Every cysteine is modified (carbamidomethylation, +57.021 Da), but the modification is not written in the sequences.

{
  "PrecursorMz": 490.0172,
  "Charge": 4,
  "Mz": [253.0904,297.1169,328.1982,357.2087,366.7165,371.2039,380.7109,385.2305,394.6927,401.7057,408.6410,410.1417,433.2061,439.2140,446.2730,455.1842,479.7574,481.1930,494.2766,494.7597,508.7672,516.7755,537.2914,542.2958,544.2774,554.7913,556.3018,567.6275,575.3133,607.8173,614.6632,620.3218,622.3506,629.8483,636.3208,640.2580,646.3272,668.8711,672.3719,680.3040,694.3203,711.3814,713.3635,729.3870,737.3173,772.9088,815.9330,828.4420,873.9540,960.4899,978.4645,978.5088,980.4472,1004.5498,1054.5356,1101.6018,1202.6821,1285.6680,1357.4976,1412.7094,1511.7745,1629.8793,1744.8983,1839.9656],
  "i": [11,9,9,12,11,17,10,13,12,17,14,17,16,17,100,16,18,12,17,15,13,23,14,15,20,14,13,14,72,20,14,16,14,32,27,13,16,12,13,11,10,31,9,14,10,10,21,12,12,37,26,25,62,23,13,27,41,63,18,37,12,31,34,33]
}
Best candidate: VLDSGAPIKIPVGPETLGR, carrying a calcium ion in place of two protons (+37.947 Da) at an undetermined site
Chance of being right: 40%
Could also be: none of these (confidence 60%)
Observed mass: 1956.040 Da
Annotated peaks:
446.2730,y4
575.3133,y5
1285.6680,b13
1744.8983,y17
1839.9656,y18-H2O
711.3814,y7-H2O
516.7755,b10^2+
729.3870,y7
672.3719,y6
556.3018,b11-H2O^2+
828.4420,y8
1511.7745,b15
328.1982,y3-NH3

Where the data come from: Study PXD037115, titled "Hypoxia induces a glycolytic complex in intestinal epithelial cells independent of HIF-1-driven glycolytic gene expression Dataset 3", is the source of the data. The origin of the sample is Homo sapiens. Sample details: strain: Caco-2; material: cells. The peptides result from digestion with trypsin. Acquisition instrument: Q Exactive. Peaks come from MaxQuant's processed lists, in which most multiply charged fragments are given as 1+.